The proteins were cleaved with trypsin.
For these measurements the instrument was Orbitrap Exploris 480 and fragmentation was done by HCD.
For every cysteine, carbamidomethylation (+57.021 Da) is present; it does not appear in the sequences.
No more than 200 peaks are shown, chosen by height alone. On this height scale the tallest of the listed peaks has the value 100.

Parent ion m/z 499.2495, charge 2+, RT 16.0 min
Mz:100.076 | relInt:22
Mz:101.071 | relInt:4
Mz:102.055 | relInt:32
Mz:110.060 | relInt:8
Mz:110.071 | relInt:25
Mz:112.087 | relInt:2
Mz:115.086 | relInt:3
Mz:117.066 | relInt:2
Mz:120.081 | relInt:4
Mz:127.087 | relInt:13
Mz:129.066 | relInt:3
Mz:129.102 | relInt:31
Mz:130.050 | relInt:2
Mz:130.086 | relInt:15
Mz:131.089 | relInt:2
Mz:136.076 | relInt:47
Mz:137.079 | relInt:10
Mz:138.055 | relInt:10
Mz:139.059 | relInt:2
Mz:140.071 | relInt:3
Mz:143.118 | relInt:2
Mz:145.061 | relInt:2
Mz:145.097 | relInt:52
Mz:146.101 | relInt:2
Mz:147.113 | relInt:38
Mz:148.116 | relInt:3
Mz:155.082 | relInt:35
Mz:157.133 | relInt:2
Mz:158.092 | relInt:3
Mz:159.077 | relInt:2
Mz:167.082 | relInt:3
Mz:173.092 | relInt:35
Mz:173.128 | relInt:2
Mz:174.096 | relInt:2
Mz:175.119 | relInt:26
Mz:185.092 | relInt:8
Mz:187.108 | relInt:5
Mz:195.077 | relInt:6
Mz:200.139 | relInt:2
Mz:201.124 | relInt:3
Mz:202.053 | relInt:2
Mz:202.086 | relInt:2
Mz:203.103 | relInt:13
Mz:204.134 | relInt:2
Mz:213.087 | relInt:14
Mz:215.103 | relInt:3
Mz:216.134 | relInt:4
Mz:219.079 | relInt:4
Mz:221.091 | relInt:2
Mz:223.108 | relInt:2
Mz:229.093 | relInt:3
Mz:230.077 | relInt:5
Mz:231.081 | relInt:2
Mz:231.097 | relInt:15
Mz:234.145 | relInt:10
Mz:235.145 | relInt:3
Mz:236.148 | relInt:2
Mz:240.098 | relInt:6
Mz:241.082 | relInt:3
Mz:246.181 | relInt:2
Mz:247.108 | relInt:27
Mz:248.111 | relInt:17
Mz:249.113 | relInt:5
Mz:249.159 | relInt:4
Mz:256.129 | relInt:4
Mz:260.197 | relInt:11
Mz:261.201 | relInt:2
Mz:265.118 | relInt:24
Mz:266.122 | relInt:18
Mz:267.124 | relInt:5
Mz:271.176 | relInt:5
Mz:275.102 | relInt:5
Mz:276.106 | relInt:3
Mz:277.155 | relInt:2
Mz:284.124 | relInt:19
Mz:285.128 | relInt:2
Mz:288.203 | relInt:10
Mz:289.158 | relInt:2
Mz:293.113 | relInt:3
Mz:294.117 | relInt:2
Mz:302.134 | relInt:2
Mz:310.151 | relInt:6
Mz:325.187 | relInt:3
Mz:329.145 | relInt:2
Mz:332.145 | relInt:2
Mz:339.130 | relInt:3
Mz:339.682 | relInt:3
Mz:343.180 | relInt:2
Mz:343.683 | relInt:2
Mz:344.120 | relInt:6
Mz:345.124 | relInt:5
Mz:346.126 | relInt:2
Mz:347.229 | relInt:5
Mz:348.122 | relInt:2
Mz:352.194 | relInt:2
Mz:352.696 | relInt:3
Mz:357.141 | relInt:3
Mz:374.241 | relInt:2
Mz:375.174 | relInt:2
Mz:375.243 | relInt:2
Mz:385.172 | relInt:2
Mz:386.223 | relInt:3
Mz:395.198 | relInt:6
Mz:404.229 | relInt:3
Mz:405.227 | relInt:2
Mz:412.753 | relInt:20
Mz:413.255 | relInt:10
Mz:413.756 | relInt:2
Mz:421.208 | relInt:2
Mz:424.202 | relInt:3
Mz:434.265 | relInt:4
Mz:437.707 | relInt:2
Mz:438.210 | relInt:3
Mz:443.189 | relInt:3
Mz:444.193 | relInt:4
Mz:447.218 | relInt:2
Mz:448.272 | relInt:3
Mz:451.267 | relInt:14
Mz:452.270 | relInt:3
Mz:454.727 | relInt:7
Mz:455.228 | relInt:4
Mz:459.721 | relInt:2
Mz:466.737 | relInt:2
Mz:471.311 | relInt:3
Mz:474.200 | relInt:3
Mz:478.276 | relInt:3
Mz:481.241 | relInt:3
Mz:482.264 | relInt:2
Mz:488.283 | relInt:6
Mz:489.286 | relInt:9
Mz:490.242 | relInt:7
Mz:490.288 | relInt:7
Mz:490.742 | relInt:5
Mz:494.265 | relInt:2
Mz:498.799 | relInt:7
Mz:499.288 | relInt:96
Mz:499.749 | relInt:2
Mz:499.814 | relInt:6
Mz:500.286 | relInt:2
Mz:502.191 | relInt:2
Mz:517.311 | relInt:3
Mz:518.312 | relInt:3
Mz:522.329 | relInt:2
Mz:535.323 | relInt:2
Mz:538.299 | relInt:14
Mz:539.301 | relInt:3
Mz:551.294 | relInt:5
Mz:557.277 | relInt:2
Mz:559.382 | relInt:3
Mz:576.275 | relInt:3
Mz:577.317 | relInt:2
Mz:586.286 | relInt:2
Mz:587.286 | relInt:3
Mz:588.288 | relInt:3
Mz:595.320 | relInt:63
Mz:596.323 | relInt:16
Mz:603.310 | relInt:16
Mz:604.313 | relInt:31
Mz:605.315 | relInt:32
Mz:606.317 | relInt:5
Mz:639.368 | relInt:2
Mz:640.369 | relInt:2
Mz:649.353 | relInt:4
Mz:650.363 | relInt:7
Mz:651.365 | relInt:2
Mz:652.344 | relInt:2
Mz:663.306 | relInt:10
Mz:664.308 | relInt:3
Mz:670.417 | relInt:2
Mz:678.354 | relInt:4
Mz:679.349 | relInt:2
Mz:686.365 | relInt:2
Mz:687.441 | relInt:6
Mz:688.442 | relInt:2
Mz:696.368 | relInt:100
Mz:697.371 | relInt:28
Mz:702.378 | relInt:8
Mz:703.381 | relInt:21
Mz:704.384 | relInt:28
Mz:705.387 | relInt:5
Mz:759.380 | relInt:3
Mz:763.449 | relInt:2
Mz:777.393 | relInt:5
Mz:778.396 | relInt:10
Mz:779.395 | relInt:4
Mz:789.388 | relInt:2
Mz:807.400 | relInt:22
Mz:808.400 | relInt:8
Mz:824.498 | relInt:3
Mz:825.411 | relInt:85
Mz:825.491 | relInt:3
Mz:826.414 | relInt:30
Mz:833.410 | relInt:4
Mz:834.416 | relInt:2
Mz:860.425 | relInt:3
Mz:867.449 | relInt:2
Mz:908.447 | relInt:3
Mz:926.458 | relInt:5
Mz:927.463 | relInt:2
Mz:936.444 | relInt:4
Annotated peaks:
175.119,y1 +R
288.203,y2 +I
451.267,y3 +Y
538.299,y4 +S
595.320,y5 +G
696.368,y6 +T
825.411,y7 +E
926.458,y8 +T
173.092,b2 +AT
302.134,b3 +E
158.092,y1-NH3
271.176,y2-NH3
289.158,y5-H2O²⁺
678.354,y6-H2O
339.682,y6-H2O²⁺
807.400,y7-H2O
908.447,y8-H2O
454.727,y8-H2O²⁺
155.082,b2-H2O
284.124,b3-H2O
385.172,b4-H2O
145.097,a2
490.242,precursor-H2O²⁺
117.066,internal-GS-CO
145.061,internal-GS
159.077,internal-TG
203.103,internal-TE-CO
213.087,internal-TE-H2O
231.097,internal-TE
249.159,internal-YI-CO
277.155,internal-YI
332.145,internal-TET
421.208,internal-GSYI
102.055,imm. E
112.087,imm. R-NH3
136.076,imm. Y
137.079,imm. Y iso1
146.101,a2 iso1
174.096,b2 iso1
285.128,b3-H2O iso1
452.270,y3 iso1
455.228,y8-H2O²⁺ iso1
490.742,precursor-H2O²⁺ iso1
539.301,y4 iso1
596.323,y5 iso1
697.371,y6 iso1
808.400,y7-H2O iso1
826.414,y7 iso1
927.463,y8 iso1
Interpretation: ATETGSYIR (0.99)
Mods: none
Molecular formula: C42H68N12O16
Mass error: -3.2 ppm
Share of listed intensity explained: 45%
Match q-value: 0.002
Organism: Streptomyces albidoflavus
Specificity: one end was not made by the enzyme
Order not shown by the fragments: none